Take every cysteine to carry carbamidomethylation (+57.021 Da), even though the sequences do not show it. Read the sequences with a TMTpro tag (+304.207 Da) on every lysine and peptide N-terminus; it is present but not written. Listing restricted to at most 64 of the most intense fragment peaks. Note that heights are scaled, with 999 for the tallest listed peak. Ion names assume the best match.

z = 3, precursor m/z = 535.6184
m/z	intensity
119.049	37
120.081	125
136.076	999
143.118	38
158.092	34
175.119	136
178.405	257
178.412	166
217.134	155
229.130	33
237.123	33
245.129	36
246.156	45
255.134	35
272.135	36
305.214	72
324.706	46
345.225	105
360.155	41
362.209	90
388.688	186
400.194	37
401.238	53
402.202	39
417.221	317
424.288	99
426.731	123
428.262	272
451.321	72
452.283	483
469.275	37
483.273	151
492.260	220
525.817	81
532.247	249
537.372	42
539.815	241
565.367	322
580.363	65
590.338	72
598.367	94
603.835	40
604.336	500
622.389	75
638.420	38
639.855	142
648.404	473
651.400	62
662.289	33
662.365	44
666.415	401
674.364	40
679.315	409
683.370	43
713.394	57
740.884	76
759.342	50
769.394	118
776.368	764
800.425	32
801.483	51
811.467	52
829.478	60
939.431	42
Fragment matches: y1 at 175.119, y3 at 417.221, y4 at 532.247, y5 at 679.315, y6 at 776.368, y6²⁺ at 388.688, y7 at 939.431, b1 at 452.283, b2 at 565.367, b3 at 666.415, b4 at 829.478, y1-NH3 at 158.092, y2-NH3 at 272.135, y3-NH3 at 400.194, y5-NH3 at 662.289, y6-NH3 at 759.342, b3-H2O at 648.404, b4-H2O at 811.467, a1 at 424.288, a2 at 537.372, a3 at 638.420, a4 at 801.483, internal PF-CO at 217.134, internal PF at 245.129, internal PFD at 360.155, imm. F at 120.081, imm. Y at 136.076, whole tag at 305.214
Putative IDs:
1. FITYPFDQNR	0.99
Modified residues: only the fixed ones; Molecular formula: C69[13C]7H110N16[15N]2O20; Monoisotopic mass: 1603.8319 Da; Error: +0.9 ppm; Intensity explained: 61%; Species: Homo sapiens; Measured neutral mass: 1603.833 Da; Residues whose order the peaks leave open: Q8-N9

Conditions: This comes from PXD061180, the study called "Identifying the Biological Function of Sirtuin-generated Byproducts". The sample was obtained from Homo sapiens. Sample details: strain: HCT116; material: cell lysate; extract: soluble fraction after 48-58 °C heat gradient; multiplexed treatments: water control, O-acetyl-ADP-ribose, ADP-ribose, nicotinamide, NAD, AMP (1 mM each). Proteins were digested with trypsin. Spectra were acquired by HCD fragmentation; the instrument was Orbitrap Fusion Lumos.